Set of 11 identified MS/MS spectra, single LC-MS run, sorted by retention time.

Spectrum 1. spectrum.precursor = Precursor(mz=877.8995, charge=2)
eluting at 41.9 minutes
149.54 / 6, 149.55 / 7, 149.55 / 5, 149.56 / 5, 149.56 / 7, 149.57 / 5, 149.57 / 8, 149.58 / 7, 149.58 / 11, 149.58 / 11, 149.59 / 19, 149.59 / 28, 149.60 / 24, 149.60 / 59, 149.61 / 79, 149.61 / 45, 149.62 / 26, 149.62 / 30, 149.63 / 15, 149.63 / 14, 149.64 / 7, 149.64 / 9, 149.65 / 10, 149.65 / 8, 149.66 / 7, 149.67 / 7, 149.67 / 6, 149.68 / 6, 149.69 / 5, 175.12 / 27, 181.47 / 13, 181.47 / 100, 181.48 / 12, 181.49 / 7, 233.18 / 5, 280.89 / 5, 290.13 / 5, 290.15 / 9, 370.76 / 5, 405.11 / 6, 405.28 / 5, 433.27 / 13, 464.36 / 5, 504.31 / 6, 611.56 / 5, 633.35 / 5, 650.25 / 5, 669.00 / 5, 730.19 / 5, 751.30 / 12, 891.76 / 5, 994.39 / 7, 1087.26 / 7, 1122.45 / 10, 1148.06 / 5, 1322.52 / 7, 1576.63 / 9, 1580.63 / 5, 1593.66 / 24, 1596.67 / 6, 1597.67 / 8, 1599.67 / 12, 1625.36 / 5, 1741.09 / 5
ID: [TMTpro]-QAEQNETAC[Carbamidomethyl]EDR
Confidence: high
Runners-up: -
Error: -1.0 ppm
Annotation: {"175.12": "y1", "290.15": "y2", "650.25": "y5", "751.30": "y6", "994.39": "y8", "1122.45": "y9", "1322.52": "y11", "433.27": "b1", "504.31": "b2", "633.35": "b3", "405.28": "a1"}

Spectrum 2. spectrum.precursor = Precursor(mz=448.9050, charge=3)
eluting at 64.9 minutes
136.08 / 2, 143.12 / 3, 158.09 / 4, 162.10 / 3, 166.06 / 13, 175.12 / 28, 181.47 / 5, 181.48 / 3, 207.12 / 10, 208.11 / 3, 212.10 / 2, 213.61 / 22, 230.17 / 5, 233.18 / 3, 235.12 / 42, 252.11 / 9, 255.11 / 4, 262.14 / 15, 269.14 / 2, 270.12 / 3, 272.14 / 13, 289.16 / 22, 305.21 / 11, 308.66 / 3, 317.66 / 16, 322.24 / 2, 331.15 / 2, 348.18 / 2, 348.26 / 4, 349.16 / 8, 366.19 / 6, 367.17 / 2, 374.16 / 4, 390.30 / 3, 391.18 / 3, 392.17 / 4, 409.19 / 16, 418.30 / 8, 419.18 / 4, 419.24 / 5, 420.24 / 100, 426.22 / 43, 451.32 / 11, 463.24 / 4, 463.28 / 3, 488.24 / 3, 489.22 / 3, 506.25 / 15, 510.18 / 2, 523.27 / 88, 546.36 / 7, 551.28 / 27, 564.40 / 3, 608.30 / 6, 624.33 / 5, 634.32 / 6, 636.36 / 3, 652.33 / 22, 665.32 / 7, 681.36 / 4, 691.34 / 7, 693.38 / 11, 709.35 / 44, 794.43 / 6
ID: [TMTpro]-DMTGLPHNR
Confidence: very high
Runners-up: -
Error: -0.7 ppm
Annotation: {"175.12": "y1", "289.16": "y2", "426.22": "y3", "213.61": "y3 2+", "523.27": "y4", "262.14": "y4 2+", "636.36": "y5", "693.38": "y6", "794.43": "y7", "463.24": "y8 2+", "420.24": "b1", "551.28": "b2", "652.33": "b3", "709.35": "b4", "158.09": "y1-NH3", "272.14": "y2-NH3", "409.19": "y3-NH3", "506.25": "y4-NH3", "634.32": "b3-H2O", "691.34": "b4-H2O", "624.33": "a3", "681.36": "a4", "207.12": "internal PH-CO", "235.12": "internal PH", "252.11": "internal HN", "349.16": "internal PHN", "305.21": "cleaved tag"}

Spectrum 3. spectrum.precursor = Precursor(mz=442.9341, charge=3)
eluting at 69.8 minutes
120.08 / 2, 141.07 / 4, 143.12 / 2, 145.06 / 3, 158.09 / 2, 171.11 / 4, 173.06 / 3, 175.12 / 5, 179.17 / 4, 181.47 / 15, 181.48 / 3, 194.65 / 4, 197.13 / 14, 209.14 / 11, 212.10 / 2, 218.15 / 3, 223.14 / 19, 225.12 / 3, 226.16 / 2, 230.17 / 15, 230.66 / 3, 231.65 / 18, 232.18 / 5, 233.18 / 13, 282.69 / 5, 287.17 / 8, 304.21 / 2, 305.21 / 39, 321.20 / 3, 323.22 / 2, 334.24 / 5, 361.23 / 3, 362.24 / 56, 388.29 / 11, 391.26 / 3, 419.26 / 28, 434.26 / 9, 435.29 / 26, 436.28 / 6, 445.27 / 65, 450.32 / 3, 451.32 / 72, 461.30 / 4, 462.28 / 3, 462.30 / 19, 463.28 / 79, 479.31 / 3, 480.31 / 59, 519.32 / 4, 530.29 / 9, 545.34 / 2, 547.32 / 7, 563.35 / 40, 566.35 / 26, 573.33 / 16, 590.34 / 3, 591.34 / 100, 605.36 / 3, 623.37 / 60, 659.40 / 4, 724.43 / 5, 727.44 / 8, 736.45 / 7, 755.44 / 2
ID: [TMTpro]-GTQLGDK[TMTpro]
Confidence: very high
Runners-up: -
Error: +0.3 ppm
Annotation: {"451.32": "y1", "226.16": "y1 2+", "566.35": "y2", "623.37": "y3", "736.45": "y4", "362.24": "b1", "463.28": "b2", "591.34": "b3", "605.36": "y3-H2O", "445.27": "b2-H2O", "573.33": "b3-H2O", "334.24": "a1", "435.29": "a2", "563.35": "a3", "143.12": "internal LG-CO", "145.06": "internal GD-CO", "171.11": "internal LG", "173.06": "internal GD", "305.21": "cleaved tag"}

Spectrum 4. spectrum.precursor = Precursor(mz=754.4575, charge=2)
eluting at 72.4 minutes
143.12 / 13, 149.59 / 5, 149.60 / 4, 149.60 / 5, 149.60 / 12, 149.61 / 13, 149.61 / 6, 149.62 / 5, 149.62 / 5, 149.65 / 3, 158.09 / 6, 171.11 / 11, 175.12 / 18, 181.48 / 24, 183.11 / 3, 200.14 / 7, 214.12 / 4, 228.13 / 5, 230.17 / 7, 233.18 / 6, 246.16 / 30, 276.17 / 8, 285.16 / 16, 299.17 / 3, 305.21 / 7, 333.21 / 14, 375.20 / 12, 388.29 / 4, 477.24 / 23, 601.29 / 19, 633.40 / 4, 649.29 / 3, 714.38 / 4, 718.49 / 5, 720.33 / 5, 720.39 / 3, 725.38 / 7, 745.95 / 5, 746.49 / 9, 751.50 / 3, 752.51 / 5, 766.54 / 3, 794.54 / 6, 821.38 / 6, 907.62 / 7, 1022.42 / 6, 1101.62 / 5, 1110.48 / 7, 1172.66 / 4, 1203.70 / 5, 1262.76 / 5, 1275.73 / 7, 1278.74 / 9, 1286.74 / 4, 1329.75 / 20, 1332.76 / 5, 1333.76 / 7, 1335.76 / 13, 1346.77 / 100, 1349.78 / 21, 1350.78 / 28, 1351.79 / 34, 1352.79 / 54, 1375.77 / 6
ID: [TMTpro]-GK[TMTpro]LPEEAR
Confidence: very high
Runners-up: -
Error: -0.7 ppm
Annotation: {"175.12": "y1", "246.16": "y2", "375.20": "y3", "601.29": "y5", "714.38": "y6", "794.54": "b2", "907.62": "b3", "1262.76": "b6", "158.09": "y1-NH3", "766.54": "a2", "745.95": "prec-NH3 2+", "305.21": "cleaved tag"}

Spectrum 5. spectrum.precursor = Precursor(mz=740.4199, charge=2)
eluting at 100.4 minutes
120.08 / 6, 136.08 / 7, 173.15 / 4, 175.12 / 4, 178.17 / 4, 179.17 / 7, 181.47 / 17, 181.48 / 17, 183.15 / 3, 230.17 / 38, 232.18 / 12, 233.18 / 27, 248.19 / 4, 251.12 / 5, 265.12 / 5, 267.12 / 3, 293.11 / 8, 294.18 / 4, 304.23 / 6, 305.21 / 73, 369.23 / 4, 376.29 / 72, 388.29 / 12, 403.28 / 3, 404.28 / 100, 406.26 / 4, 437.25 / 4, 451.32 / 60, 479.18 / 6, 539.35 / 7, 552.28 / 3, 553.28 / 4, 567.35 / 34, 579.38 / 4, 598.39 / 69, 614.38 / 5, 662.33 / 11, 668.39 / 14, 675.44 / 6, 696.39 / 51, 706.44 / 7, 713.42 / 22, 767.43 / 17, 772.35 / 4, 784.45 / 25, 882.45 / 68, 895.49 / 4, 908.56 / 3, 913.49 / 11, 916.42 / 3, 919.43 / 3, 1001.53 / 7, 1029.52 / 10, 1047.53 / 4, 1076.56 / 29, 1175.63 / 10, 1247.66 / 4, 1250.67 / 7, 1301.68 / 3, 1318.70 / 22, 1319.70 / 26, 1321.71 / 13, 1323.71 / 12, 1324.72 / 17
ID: [TMTpro]-VYEADFK[TMTpro]
Confidence: very high
Runners-up: -
Error: -0.9 ppm
Annotation: {"451.32": "y1", "598.39": "y2", "713.42": "y3", "784.45": "y4", "913.49": "y5", "1076.56": "y6", "404.28": "b1", "567.35": "b2", "696.39": "b3", "767.43": "b4", "882.45": "b5", "1029.52": "b6", "895.49": "y5-H2O", "376.29": "a1", "539.35": "a2", "668.39": "a3", "1001.53": "a6", "265.12": "internal YE-CO", "293.11": "internal YE", "479.18": "internal YEAD", "120.08": "Imm-F", "136.08": "Imm-Y", "305.21": "cleaved tag"}

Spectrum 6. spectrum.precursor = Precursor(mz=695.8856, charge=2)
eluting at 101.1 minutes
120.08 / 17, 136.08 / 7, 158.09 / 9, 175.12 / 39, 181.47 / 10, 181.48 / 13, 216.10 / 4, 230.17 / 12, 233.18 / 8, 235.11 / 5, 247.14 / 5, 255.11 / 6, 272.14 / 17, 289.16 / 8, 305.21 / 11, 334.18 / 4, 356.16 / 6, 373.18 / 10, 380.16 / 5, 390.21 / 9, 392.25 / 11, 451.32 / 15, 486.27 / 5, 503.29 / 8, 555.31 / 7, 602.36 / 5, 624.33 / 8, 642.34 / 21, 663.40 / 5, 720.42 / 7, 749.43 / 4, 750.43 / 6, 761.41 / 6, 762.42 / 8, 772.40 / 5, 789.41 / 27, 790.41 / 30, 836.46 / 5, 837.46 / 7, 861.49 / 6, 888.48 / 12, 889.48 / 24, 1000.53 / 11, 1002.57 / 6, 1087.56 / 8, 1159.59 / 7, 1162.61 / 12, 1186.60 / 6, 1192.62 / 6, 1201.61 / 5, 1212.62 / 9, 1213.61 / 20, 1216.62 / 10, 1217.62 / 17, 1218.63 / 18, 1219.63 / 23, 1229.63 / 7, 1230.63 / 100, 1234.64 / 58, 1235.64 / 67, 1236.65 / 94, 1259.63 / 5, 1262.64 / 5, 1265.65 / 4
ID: [TMTpro]-SYSFVLTNR
Confidence: very high
Runners-up: -
Error: -0.8 ppm
Annotation: {"175.12": "y1", "289.16": "y2", "390.21": "y3", "503.29": "y4", "602.36": "y5", "749.43": "y6", "836.46": "y7", "392.25": "b1", "555.31": "b2", "642.34": "b3", "789.41": "b4", "888.48": "b5", "158.09": "y1-NH3", "272.14": "y2-NH3", "373.18": "y3-NH3", "486.27": "y4-NH3", "624.33": "b3-H2O", "761.41": "a4", "334.18": "internal SFV", "120.08": "Imm-F", "136.08": "Imm-Y", "305.21": "cleaved tag"}

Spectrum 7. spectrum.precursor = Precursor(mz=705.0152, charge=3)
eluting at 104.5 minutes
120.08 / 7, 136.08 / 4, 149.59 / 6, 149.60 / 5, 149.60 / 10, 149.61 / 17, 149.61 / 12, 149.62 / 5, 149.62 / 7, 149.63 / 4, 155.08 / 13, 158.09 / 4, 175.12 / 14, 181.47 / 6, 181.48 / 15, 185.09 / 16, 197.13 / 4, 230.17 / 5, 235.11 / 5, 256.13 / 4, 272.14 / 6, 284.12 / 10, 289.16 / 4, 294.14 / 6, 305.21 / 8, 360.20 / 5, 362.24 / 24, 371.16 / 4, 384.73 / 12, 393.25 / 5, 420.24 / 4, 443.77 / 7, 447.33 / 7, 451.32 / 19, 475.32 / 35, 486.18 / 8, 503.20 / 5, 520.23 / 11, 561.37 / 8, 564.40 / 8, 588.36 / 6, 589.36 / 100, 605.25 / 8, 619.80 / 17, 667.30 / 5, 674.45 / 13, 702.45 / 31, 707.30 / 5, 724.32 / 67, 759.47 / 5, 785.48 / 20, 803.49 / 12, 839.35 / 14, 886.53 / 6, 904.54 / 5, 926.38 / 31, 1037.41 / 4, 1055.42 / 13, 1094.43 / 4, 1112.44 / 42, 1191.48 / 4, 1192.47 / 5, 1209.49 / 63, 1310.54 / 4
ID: [TMTpro]-GLNLTTPGESDGFC[Carbamidomethyl]ANR
Confidence: very high
Runners-up: -
Error: +0.3 ppm
Annotation: {"175.12": "y1", "289.16": "y2", "360.20": "y3", "520.23": "y4", "667.30": "y5", "724.32": "y6", "839.35": "y7", "926.38": "y8", "1055.42": "y9", "1112.44": "y10", "1209.49": "y11", "605.25": "y11 2+", "1310.54": "y12", "362.24": "b1", "475.32": "b2", "589.36": "b3", "702.45": "b4", "803.49": "b5", "904.54": "b6", "158.09": "y1-NH3", "272.14": "y2-NH3", "503.20": "y4-NH3", "707.30": "y6-NH3", "1037.41": "y9-H2O", "1094.43": "y10-H2O", "1191.48": "y11-H2O", "1192.47": "y11-NH3", "785.48": "b5-H2O", "886.53": "b6-H2O", "447.33": "a2", "561.37": "a3", "674.45": "a4", "155.08": "internal PG", "256.13": "internal TPG", "284.12": "internal PGE", "371.16": "internal PGES", "486.18": "internal PGESD", "120.08": "Imm-F", "305.21": "cleaved tag"}

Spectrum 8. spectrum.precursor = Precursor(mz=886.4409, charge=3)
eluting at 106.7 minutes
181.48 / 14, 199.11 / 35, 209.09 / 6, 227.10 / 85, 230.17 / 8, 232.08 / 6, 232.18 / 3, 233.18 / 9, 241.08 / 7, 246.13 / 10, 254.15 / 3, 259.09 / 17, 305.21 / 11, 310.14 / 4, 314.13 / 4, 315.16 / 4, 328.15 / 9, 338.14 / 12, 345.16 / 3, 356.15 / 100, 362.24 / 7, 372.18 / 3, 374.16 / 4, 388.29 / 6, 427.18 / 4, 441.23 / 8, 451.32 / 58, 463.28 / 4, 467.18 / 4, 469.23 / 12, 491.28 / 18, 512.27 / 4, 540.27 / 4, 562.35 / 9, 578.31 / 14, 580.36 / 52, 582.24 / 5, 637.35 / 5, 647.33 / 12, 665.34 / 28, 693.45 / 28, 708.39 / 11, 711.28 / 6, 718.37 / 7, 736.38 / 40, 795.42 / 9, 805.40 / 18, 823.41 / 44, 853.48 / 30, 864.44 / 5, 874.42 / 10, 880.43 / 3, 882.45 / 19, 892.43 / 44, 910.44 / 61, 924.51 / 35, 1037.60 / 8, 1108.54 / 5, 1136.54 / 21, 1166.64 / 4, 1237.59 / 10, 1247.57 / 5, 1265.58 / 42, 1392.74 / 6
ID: [TMTpro]-GESSASSPEEPEEIAC[Carbamidomethyl]LEK[TMTpro]
Confidence: very high
Runners-up: -
Error: -1.0 ppm
Annotation: {"451.32": "y1", "580.36": "y2", "693.45": "y3", "853.48": "y4", "924.51": "y5", "1037.60": "y6", "1166.64": "y7", "1392.74": "y9", "362.24": "b1", "491.28": "b2", "578.31": "b3", "665.34": "b4", "736.38": "b5", "823.41": "b6", "910.44": "b7", "1136.54": "b9", "1265.58": "b10", "562.35": "y2-H2O", "647.33": "b4-H2O", "718.37": "b5-H2O", "805.40": "b6-H2O", "892.43": "b7-H2O", "1247.57": "b10-H2O", "463.28": "a2", "637.35": "a4", "708.39": "a5", "795.42": "a6", "882.45": "a7", "1108.54": "a9", "1237.59": "a10", "880.43": "prec-H2O 3+", "199.11": "internal PE-CO", "209.09": "internal PE-H2O", "227.10": "internal PE", "232.08": "internal AC[Carbamidomethyl]", "241.08": "internal EE-H2O", "259.09": "internal EE", "314.13": "internal SPE", "338.14": "internal PEE-H2O", "345.16": "internal IAC[Carbamidomethyl]", "356.15": "internal PEE", "372.18": "internal EEI", "469.23": "internal PEEI", "540.27": "internal PEEIA", "582.24": "internal PEEPE", "711.28": "internal PEEPEE", "305.21": "cleaved tag"}

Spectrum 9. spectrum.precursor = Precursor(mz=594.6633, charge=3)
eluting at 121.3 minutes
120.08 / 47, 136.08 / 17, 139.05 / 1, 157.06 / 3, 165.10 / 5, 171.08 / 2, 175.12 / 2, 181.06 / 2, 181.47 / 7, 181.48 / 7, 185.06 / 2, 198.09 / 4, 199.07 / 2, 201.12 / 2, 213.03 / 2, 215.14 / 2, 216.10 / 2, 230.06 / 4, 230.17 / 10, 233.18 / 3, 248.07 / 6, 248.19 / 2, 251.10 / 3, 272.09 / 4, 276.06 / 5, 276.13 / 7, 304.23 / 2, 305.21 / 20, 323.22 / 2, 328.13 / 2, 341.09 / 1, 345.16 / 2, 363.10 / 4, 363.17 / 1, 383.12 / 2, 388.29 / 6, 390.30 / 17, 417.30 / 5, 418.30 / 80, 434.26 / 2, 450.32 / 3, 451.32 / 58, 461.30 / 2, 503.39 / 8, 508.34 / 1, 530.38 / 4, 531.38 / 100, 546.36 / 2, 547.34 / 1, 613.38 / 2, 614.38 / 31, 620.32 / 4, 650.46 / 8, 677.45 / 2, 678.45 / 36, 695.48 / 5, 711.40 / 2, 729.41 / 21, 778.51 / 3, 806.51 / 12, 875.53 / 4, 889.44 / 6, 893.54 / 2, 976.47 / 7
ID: [TMTpro]-LIFQSC[Carbamidomethyl]DYK[TMTpro]
Confidence: very high
Runners-up: -
Error: +0.1 ppm
Annotation: {"451.32": "y1", "614.38": "y2", "729.41": "y3", "889.44": "y4", "976.47": "y5", "418.30": "b1", "531.38": "b2", "678.45": "b3", "806.51": "b4", "893.54": "b5", "711.40": "y3-H2O", "875.53": "b5-H2O", "390.30": "a1", "503.39": "a2", "650.46": "a3", "778.51": "a4", "198.09": "internal QS-H2O", "216.10": "internal QS", "230.06": "internal SC[Carbamidomethyl]-H2O", "248.07": "internal SC[Carbamidomethyl]", "276.06": "internal C[Carbamidomethyl]D", "276.13": "internal FQ", "345.16": "internal FQS-H2O", "363.10": "internal SC[Carbamidomethyl]D", "363.17": "internal FQS", "120.08": "Imm-F", "136.08": "Imm-Y", "305.21": "cleaved tag"}

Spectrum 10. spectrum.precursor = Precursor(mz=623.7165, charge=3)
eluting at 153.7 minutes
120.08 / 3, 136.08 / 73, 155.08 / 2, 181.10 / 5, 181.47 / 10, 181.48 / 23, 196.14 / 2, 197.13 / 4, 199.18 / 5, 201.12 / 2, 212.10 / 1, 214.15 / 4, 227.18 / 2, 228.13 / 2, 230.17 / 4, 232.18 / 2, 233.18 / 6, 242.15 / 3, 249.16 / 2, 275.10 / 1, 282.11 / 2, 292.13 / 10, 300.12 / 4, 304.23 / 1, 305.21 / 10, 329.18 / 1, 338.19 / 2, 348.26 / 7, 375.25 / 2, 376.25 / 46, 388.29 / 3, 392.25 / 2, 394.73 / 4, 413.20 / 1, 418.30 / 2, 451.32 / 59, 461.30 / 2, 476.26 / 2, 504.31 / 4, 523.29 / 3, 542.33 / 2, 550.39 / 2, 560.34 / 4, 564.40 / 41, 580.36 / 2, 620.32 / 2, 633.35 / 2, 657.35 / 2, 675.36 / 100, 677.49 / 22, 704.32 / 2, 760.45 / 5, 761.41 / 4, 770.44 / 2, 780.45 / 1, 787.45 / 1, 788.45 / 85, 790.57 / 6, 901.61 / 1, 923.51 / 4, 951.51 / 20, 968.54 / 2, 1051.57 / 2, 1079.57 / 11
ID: [TMTpro]-APSDLYQIILK[TMTpro]
Confidence: very high
Runners-up: -
Error: +0.4 ppm
Annotation: {"451.32": "y1", "564.40": "y2", "677.49": "y3", "790.57": "y4", "376.25": "b1", "560.34": "b3", "675.36": "b4", "788.45": "b5", "951.51": "b6", "1079.57": "b7", "901.61": "y5-NH3", "542.33": "b3-H2O", "657.35": "b4-H2O", "770.44": "b5-H2O", "348.26": "a1", "760.45": "a5", "923.51": "a6", "1051.57": "a7", "199.18": "internal II-CO", "214.15": "internal QI-CO", "227.18": "internal II", "242.15": "internal QI", "282.11": "internal PSD-H2O", "292.13": "internal YQ", "300.12": "internal PSD", "413.20": "internal PSDL", "704.32": "internal PSDLYQ", "136.08": "Imm-Y", "305.21": "cleaved tag"}

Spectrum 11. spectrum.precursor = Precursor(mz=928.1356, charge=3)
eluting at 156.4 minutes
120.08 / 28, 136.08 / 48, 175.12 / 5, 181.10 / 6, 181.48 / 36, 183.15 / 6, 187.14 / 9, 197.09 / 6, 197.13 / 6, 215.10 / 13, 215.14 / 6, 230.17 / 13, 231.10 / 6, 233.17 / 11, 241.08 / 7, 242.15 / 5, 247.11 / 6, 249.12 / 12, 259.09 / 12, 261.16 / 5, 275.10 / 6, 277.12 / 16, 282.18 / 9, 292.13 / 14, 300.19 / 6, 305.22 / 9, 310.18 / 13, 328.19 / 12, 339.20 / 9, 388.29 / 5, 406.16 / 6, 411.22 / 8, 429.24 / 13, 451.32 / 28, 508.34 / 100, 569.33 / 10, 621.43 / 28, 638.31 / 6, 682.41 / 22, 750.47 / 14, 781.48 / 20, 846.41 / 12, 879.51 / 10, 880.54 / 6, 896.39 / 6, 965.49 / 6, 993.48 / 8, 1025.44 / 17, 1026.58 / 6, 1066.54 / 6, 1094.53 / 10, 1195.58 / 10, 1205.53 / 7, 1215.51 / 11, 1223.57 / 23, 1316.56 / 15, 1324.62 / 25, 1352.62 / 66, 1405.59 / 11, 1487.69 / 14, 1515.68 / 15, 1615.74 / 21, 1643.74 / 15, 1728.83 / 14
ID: [Acetyl]-ATITC[Carbamidomethyl]TRFTEEYQLFEELGK[TMTpro]
Confidence: very high
Runners-up: -
Error: -0.2 ppm
Annotation: {"451.32": "y1", "508.34": "y2", "621.43": "y3", "750.47": "y4", "879.51": "y5", "1026.58": "y6", "215.10": "b2", "328.19": "b3", "429.24": "b4", "846.41": "b7", "993.48": "b8", "1094.53": "b9", "1223.57": "b10", "1352.62": "b11", "1515.68": "b12", "1643.74": "b13", "197.09": "b2-H2O", "310.18": "b3-H2O", "411.22": "b4-H2O", "300.19": "a3", "965.49": "a8", "1066.54": "a9", "1195.58": "a10", "1324.62": "a11", "1487.69": "a12", "1615.74": "a13", "187.14": "internal TI-CO", "197.13": "internal TI-H2O", "215.14": "internal TI", "231.10": "internal TE", "233.17": "internal LF-CO", "241.08": "internal EE-H2O", "242.15": "internal QL", "249.12": "internal FT", "259.09": "internal EE", "261.16": "internal LF", "277.12": "internal FE", "292.13": "internal YQ", "406.16": "internal FEE", "120.08": "Imm-F", "136.08": "Imm-Y", "305.22": "cleaved tag"}

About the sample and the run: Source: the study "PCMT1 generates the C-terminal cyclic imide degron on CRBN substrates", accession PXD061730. Organisms in this study: Homo sapiens and Mus musculus. The sample: run type: fraction series; material: hippocampus; tmt channels: wild type and Crbn knockout mice (4 each); fraction: 4. Digestion: trypsin. Mass spectrometer: Orbitrap Eclipse. Fragmentation method: HCD.